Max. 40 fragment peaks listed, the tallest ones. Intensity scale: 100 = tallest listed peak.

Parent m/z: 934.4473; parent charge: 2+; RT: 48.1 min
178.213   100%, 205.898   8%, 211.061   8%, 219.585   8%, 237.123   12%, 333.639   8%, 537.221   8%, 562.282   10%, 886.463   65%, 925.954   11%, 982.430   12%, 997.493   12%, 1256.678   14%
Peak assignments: 562.282 (y5), 886.463 (y8), 1256.678 (y10), 982.430 (b7), 997.493 (y9-NH3), 237.123 (a2)
Match: TYTMDK[GG]QPLNTGEQK
Estimated probability: 0.60
Precursor neutral mass: 1866.880 Da

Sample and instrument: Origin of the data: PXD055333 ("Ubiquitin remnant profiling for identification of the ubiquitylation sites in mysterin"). This one is from Homo sapiens. Experimental condition: strain: HEK293T; material: cells; genotype: mysterin wild type overexpression; extract: K-ε-GG ubiquitin remnant peptide enrichment. Digest: trypsin. Tandem mass spectra were obtained on Orbitrap Fusion Lumos by means of HCD fragmentation.